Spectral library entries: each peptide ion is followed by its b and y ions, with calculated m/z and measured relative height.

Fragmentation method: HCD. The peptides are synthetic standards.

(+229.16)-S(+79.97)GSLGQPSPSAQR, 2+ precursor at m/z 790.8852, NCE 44
175.119 100 y1
303.178 14 y2
323.169 2 y6 2+
374.215 28 y3
397.169 15 b1
454.190 3 b2
558.299 37 y5
645.331 7 y6
654.306 5 b4
711.328 7 b5
742.384 78 y7
839.386 10 b6
870.443 4 y8
927.464 24 y9
1040.548 8 y10
1127.580 5 y11
1184.602 12 y12

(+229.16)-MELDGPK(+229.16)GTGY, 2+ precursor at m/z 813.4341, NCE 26
361.211 9 b1
490.253 13 b2
603.337 9 b3
615.352 15 b7 2+
643.863 6 b8 2+
694.386 12 b9 2+
718.364 100 b4
722.897 12 b10 2+
754.430 1 y5
775.386 6 b5
851.482 6 y6
908.504 88 y7
1023.531 7 y8
1136.615 7 y9
1265.657 6 y10

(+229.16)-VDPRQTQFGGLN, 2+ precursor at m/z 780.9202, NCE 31
133.061 2 y1
329.239 4 b1
444.266 100 b2
527.796 2 b7 2+
601.330 1 b8 2+
629.841 2 b9 2+
658.351 6 b10 2+
714.893 7 b11 2+
1054.584 1 b7
1117.575 62 y10
1232.602 1 y11
1315.696 1 b10

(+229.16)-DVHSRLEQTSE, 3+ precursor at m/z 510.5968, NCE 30
148.060 84 y1
235.092 72 y2
291.166 9 b3 2+
334.682 1 b4 2+
336.140 6 y3
345.197 26 b1
412.732 9 b5 2+
444.266 8 b2
464.199 1 y4
469.274 5 b6 2+
533.796 40 b7 2+
581.324 1 b3
593.297 3 y10 2+
597.825 100 b8 2+
648.349 86 b9 2+
691.865 52 b10 2+
949.458 3 y8

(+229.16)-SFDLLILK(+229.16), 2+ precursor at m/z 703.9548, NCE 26
317.202 13 b1
376.276 38 y1
464.271 10 b2
489.360 43 y2
579.298 100 b3
602.444 33 y3
692.382 28 b4
715.528 22 y4
805.466 34 b5
828.612 86 y5
918.550 38 b6
943.639 11 y6
1031.634 22 b7
1090.707 11 y7

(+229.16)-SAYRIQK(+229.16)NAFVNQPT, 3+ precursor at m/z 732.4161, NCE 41
120.066 11 y1
217.118 100 y2
317.202 9 b1
354.206 5 b4 2+
388.239 10 b2
474.777 2 b6 2+
551.303 7 b3
653.406 9 b7 2+
707.404 4 b4
710.427 24 b8 2+
745.946 37 b9 2+
819.480 38 b10 2+
820.488 9 b5
869.014 10 b11 2+
904.504 4 y13 2+
926.036 32 b12 2+
948.546 5 b6
990.065 4 b13 2+

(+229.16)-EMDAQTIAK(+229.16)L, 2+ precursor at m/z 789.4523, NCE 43
132.102 2 y1
359.213 69 b1
489.360 25 y2
490.253 18 b2
560.397 35 y3
605.280 100 b3
673.481 12 y4
676.317 26 b4
723.905 3 b9 2+
774.529 10 y5
804.376 40 b5
902.587 3 y6
905.424 26 b6
1018.508 9 b7
1089.545 7 b8
1219.692 1 y9

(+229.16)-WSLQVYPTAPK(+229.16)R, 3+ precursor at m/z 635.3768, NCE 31
175.119 18 y1
315.218 8 y3 2+
350.737 9 y4 2+
416.250 27 b1
449.787 47 y6 2+
503.282 20 b2
531.319 24 y7 2+
580.853 11 y8 2+
616.366 30 b3
644.882 16 y9 2+
700.467 6 y4
701.424 13 y10 2+
744.424 84 b4
744.940 52 y11 2+
801.514 8 y5
843.493 79 b5
865.506 20 b11 2+
898.567 100 y6
1006.556 37 b6
1061.630 27 y7
1204.656 3 b8
1288.757 5 y9

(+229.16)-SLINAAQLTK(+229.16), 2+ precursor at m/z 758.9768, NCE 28
317.202 44 b1
376.276 67 y1
430.286 73 b2
477.323 69 y2
543.370 100 b3
590.407 53 y3
657.413 58 b4
718.466 53 y4
728.450 72 b5
789.503 64 y5
799.488 49 b6
860.540 37 y6
927.546 37 b7
974.583 70 y7
1040.630 26 b8
1087.667 27 y8
1141.678 19 b9
1200.751 11 y9

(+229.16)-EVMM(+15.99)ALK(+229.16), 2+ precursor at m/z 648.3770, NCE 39
359.213 100 b1
376.276 62 y1
458.281 66 b2
489.360 28 y2
560.397 35 y3
589.322 42 b3
707.432 3 y4
736.357 7 b4
807.394 5 b5
838.473 4 y5
920.478 4 b6
937.541 3 y6

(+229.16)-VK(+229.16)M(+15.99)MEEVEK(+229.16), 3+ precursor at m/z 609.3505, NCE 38
329.239 57 b1
343.752 43 b2 2+
376.276 100 y1
417.270 12 b3 2+
482.790 4 b4 2+
505.318 81 y2
547.311 13 b5 2+
604.387 44 y3
611.832 21 b6 2+
661.367 5 b7 2+
686.497 8 b2
725.888 9 b8 2+
733.429 42 y4
749.406 5 y8 2+
862.472 26 y5
993.512 16 y6

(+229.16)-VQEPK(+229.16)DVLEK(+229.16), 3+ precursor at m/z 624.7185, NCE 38
329.239 38 b1
376.276 35 y1
457.297 21 b2
505.318 18 y2
520.829 9 b5 2+
578.342 93 b6 2+
586.340 46 b3
595.381 1 y6 2+
618.402 21 y3
627.877 18 b7 2+
643.908 100 y7 2+
684.419 12 b8 2+
708.429 15 y8 2+
717.471 40 y4
748.940 16 b9 2+
772.458 32 y9 2+
832.498 9 y5
1155.677 3 b6
1286.808 3 y7

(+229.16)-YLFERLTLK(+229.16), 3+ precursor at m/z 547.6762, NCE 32
376.276 100 y1
393.234 27 b1
430.300 91 y5 2+
469.768 100 b5 2+
489.360 73 y2
506.318 45 b2
526.311 18 b6 2+
576.834 9 b7 2+
590.407 73 y3
624.898 45 y8 2+
633.376 18 b8 2+
653.386 45 b3
703.492 55 y4
782.429 36 b4

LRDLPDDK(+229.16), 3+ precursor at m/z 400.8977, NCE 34
193.113 4 b3 2+
246.155 2 y2 2+
270.192 4 b2
298.182 3 b5 2+
352.195 15 y4 2+
376.276 67 y1
385.219 94 b3
413.209 4 b7 2+
491.303 60 y2
498.303 100 b4
544.301 2 y7 2+
606.330 48 y3
703.382 3 y4
710.383 9 b6